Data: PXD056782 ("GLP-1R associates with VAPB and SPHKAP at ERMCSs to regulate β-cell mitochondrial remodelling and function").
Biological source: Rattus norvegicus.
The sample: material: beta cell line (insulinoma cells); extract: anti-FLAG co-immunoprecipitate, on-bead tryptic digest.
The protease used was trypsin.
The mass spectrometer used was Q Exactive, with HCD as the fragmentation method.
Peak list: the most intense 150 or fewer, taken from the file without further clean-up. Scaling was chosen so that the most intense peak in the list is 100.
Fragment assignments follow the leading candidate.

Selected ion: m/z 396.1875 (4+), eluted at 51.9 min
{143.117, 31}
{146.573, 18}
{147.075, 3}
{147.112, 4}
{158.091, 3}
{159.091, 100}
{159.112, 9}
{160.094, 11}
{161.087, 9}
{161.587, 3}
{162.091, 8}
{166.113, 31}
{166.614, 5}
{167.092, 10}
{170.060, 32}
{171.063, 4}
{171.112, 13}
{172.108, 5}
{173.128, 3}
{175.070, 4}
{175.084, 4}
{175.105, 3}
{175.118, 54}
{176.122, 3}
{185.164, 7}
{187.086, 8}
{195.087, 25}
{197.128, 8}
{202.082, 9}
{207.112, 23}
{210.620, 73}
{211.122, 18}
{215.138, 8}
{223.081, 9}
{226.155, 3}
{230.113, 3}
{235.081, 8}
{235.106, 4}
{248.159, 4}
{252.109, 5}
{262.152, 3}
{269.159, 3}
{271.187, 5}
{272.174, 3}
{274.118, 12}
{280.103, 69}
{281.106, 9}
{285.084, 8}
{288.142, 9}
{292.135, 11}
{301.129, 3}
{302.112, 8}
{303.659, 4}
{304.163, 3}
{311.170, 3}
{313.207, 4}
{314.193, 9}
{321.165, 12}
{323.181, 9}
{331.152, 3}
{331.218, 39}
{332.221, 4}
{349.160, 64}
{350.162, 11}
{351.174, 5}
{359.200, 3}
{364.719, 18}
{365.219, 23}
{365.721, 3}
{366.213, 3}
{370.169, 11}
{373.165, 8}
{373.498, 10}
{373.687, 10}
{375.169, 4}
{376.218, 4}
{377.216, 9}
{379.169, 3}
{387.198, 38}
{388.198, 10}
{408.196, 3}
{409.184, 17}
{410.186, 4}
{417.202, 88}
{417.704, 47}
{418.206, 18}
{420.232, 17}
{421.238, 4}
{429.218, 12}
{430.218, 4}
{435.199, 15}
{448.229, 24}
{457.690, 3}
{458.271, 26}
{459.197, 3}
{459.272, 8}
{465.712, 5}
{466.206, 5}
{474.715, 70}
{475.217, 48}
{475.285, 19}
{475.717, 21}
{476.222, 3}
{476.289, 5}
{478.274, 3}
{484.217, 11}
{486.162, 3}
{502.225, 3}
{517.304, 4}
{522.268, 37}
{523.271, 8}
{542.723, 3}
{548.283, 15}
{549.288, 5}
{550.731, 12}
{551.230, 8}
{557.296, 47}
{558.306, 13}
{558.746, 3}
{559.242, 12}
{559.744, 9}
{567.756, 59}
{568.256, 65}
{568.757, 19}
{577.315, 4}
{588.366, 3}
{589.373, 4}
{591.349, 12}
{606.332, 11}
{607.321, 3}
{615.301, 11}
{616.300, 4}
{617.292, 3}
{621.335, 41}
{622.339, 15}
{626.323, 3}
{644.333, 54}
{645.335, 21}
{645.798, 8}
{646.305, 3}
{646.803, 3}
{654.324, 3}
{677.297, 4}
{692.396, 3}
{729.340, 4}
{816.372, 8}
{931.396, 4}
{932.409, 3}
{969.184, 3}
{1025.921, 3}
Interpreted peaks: y1 at 175.118, y2 at 331.218, y2++ at 166.113, y5++ at 373.687, y6++ at 417.202, y7++ at 474.715, y8++ at 567.756, y9++ at 617.292, y10++ at 645.798, b3 at 292.135, b3++ at 146.573, b4 at 349.160, b4++ at 175.084, b5 at 448.229, b7++ at 375.169, y1-NH3 at 158.091, y2-H2O at 313.207, y2-NH3 at 314.193, y3-NH3 at 429.218, y4-NH3 at 615.301, y5-NH3 at 729.340, y6-NH3 at 816.372, y6-H2O++ at 408.196, y7-NH3 at 931.396, y7-H2O++ at 465.712, y7-NH3++ at 466.206, y8-H2O++ at 558.746, y8-NH3++ at 559.242, b4-H2O at 331.152, a4 at 321.165, a5 at 420.232, int. GHG at 252.109, int. GHGV at 351.174, imm. W at 159.091, b3++ isotope at 147.075, imm. W isotope at 160.094, y2++ isotope at 166.614, y1 isotope at 176.122, y2 isotope at 332.221, b4 isotope at 350.162, y6++ isotope at 417.704, y6++ 2nd isotope at 418.206, a5 isotope at 421.238, y3-NH3 isotope at 430.218, y7++ isotope at 475.217, y7++ 2nd isotope at 475.717, y7++ 3rd isotope at 476.222, y8-NH3++ isotope at 559.744, y8++ isotope at 568.256, y8++ 2nd isotope at 568.757, y4-NH3 isotope at 616.300, y10++ isotope at 646.305, y10++ 2nd isotope at 646.803
Hits:
1. PGHGVWDSNWDRR: confident
Matched intensity: 47%; Cleavages seen: 8 of 12; Source protein: Serine/threonine-protein phosphatase PGAM5, mitochondrial (Pgam5, Q562B5); Protein positions: 52-64; Measured neutral mass: 1580.721 Da